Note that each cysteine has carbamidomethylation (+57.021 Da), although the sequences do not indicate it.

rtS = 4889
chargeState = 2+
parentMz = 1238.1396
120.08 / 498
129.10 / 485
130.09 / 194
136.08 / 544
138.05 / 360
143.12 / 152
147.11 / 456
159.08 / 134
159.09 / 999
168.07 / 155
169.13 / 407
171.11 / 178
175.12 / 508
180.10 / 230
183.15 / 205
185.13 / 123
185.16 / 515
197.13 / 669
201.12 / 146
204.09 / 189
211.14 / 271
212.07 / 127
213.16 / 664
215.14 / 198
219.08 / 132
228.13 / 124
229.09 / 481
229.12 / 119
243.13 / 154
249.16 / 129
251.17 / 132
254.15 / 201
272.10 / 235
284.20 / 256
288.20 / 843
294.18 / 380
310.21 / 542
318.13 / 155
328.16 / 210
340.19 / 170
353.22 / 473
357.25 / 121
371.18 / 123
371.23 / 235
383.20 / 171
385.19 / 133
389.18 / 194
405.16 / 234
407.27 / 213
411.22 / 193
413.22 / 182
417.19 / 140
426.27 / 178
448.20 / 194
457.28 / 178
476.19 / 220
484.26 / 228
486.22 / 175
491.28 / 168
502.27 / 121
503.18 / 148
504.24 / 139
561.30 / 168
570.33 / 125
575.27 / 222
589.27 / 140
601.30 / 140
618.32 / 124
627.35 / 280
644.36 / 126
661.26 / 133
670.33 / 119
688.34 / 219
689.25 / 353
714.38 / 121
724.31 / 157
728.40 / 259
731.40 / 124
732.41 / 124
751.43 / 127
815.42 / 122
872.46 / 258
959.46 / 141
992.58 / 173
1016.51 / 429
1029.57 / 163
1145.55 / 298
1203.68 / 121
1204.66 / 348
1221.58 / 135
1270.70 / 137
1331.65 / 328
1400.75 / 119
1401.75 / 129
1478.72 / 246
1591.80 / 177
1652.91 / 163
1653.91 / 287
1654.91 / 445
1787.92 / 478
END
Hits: {"VIASMWPVLFSVEGSGSTGYIFK": 0.99}
Calculated monoisotopic mass: 2474.2556 Da
Precursor error: +3.7 ppm
Explained intensity: 44%
Bonds covered: 18 of 22
Precursor neutral mass: 2474.265 Da
Order taken from the database: V1-I2, P7-V8, S11-V12, G14-S15
Peak labels:
ion	m/z
imm. F	120.08
y1-H2O	129.10
y1-NH3	130.09
imm. Y	136.08
y1	147.11
imm. W	159.09
a2	185.16
b2	213.16
b3	284.20
y2	294.18
int. PVL	310.21
b4-H2O	353.22
b4	371.23
int. WPV	383.20
int. SMW	405.16
y3	407.27
int. PVLF	457.28
b5-H2O	484.26
b5	502.27
y4	570.33
y5	627.35
b6-H2O	670.33
b6	688.34
y6	728.40
y7	815.42
y8	872.46
y10	1016.51
y11	1145.55
y13	1331.65
y14	1478.72
y15	1591.80
y17	1787.92

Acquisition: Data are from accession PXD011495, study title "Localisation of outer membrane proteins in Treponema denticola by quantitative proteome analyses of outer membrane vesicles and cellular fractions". Source species: Treponema denticola ATCC 35405. Sample conditions: strain: ATCC 35405. Peptides were generated by digestion with trypsin. Run on Q Exactive.